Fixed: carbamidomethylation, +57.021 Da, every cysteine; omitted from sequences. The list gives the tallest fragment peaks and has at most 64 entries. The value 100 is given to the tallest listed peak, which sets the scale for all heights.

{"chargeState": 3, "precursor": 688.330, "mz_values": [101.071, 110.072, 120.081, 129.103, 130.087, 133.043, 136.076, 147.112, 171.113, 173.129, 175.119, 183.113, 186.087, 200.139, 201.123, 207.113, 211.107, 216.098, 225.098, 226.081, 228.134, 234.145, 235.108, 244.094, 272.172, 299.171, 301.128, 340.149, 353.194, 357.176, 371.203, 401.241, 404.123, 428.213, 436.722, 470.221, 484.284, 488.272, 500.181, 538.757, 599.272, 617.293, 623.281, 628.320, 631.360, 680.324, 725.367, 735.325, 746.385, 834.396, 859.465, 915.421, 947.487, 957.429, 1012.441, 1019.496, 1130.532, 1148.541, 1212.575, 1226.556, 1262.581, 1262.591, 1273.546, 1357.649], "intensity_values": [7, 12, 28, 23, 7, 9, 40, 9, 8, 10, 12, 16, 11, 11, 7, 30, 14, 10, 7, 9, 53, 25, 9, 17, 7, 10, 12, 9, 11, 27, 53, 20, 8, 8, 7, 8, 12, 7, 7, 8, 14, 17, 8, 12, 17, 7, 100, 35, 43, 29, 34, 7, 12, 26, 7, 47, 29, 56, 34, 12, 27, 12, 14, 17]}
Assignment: YAPDEKFPGGEFPNQNPR, 90%
Theoretical neutral mass: 2061.9545 Da
Intensity explained: 29%
Backbone bonds with an ion: 8 of 17
Precursor neutral mass: 2061.968 Da
Order not shown by the fragments: Y1-A2, P3-K6, P8-E11, N14-N16
Fragment assignments:
immonium Q: 101.071
immonium F: 120.081
immonium Y: 136.076
y1: 175.119
a2: 207.113
internal GGE-18: 226.081
b2: 235.108
internal GGE: 244.094
y2: 272.172
y7-17^2: 428.213
y7^2: 436.722
internal PDEK: 470.221
internal PDEKF: 617.293
y5: 628.320
y12^2: 680.324
y6: 725.367
y11: 1212.575

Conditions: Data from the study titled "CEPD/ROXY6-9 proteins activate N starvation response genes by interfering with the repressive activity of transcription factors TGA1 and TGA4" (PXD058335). Material from Arabidopsis thaliana was analysed. Proximity labeling (TurboID) was used to identify proteins near the glutaredoxin-like protein ROXY9/CEPD in Arabidopsis roots, to understand how CEPDs activate nitrogen starvation response genes through TGA1/TGA4 transcription factors. Roots from UBQ10:HA2-TurboID-ROXY9 lines (cepd quadruple mutant background) and a UBQ10:HA2-TurboID control line, grown under full-nutrition or full-to-low nitrogen transfer regimes, were biotin-labeled in 4 independent experiments. Experimental condition: strain: Col-0; material: root; treatment: biotin 150 µM, 1 h; extract: streptavidin pull-down of biotinylated proteins. The protein sample was treated with trypsin for digestion. MS instrument: Q Exactive HF. These are deconvoluted peaks, so an ion of higher charge, the precursor included, can appear at its 1+ m/z.